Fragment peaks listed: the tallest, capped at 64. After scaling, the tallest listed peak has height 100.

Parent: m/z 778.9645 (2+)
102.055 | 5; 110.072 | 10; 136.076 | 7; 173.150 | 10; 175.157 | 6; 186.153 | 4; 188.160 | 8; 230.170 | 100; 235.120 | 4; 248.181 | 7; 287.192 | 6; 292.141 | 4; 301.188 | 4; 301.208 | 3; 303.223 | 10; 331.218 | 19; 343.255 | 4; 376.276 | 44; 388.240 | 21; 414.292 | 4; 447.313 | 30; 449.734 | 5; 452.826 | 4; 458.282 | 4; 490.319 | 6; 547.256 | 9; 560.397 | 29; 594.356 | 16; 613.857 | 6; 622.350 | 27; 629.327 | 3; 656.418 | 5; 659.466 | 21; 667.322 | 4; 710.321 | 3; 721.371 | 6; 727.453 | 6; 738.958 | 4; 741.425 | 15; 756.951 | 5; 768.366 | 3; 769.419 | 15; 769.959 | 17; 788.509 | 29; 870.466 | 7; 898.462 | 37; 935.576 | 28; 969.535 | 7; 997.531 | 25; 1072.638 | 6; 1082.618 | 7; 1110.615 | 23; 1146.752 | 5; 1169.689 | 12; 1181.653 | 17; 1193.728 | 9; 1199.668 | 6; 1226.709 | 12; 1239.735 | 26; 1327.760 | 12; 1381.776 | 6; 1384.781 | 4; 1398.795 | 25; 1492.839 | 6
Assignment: (+229.16)-TGPHFEVLAK(+229.16) [0.99]
Chemical formula: C67[13C]8H119N15[15N]2O18 | Calculated monoisotopic mass: 1555.9128 Da | Mass error: +1.1 ppm | Matched intensity: 73% | Order not fixed by the main ion series: none
Assigned peaks: E immonium at 102.06, H immonium at 110.07, whole tag at 230.17, int. PH at 235.12, int. GPH at 292.14, a1 at 303.22, b1 at 331.22, y1 at 376.28, b2 at 388.24, y2 at 447.31, b6^2 at 449.73, y3 at 560.40, a4 at 594.36, y9^2 at 613.86, b4 at 622.35, y4 at 659.47, a5 at 741.43, b5 at 769.42, precursor-H2O^2 at 769.96, y5 at 788.51, a6 at 870.47, b6 at 898.46, y6 at 935.58, a7 at 969.54, b7 at 997.53, y7 at 1072.64, a8 at 1082.62, b8 at 1110.62, y8 at 1169.69, b9 at 1181.65, y9 at 1226.71

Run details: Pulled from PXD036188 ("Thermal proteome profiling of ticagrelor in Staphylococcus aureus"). Material from Staphylococcus aureus was analysed. Conditions of this sample: tmt mix: ticagrelor doses and temperatures (2D thermal proteome profiling). Protease: trypsin. Spectra were acquired on Q Exactive.